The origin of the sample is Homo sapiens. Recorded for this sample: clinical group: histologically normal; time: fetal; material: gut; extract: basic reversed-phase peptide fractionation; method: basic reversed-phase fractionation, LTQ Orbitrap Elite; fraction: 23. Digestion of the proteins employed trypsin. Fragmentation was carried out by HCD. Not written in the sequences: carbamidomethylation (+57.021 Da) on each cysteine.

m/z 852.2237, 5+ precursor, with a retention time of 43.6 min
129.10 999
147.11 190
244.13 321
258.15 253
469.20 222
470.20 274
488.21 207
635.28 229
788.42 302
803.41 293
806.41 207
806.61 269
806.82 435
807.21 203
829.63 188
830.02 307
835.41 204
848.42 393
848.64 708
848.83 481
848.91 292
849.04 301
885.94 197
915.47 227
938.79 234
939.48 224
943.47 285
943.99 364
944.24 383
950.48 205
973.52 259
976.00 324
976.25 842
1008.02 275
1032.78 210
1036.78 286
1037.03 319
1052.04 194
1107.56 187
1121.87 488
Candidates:
  LDKENAIDRAEQAEADKKQAEDRCKQLEEEQQALQK via the M+1 peak | 55%
Observed mass: 4256.082 Da (M+1 peak)
Peaks accounted for: 129.10 y1-18, 147.11 y1, 258.15 y2-17, 848.42 precursor-18(5+), 885.94 y14-17(2+), 943.47 y15-17(2+)